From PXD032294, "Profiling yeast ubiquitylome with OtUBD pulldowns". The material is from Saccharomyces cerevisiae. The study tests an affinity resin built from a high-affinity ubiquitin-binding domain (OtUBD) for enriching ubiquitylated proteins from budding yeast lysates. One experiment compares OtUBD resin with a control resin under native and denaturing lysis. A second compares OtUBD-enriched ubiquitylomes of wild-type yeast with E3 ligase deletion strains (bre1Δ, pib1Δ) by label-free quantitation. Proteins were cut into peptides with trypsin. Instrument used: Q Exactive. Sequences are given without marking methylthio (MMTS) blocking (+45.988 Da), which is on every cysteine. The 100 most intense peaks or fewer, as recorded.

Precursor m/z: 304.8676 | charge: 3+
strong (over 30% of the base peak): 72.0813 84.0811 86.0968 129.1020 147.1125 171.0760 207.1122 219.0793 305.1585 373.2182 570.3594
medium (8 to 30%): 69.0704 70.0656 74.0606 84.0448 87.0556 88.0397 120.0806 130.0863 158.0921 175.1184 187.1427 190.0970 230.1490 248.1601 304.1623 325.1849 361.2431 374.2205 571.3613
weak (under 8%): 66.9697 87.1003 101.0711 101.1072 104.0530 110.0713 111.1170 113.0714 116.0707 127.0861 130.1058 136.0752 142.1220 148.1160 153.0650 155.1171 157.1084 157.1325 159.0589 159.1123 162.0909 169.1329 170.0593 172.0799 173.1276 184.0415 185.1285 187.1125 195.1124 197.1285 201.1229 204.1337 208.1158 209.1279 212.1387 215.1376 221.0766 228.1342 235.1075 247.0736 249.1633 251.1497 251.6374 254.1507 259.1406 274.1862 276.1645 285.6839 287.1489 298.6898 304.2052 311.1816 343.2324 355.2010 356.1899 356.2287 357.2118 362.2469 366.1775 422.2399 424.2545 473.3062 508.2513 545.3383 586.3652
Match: ITKPVQVK (0.80)
Fragment matches:
  70.0656 immonium P
  72.0813 immonium V
  74.0606 y1++
  84.0448 immonium Q-NH3
  84.0811 immonium K-NH3
  86.0968 immonium L/I
  87.1003 immonium L/I 13C
  101.0711 immonium Q
  101.1072 immonium K
  129.1020 y1-H2O
  130.0863 y1-NH3
  130.1058 y1-H2O 13C
  147.1125 y1
  148.1160 y1 13C
  187.1427 a2
  197.1285 b2-H2O
  215.1376 b2
  285.6839 y5++
  325.1849 internal PVQ
  343.2324 b3
  356.2287 y3-H2O
  357.2118 y3-NH3
  424.2545 internal PVQV
  473.3062 y4
  570.3594 y5
  571.3613 y5 13C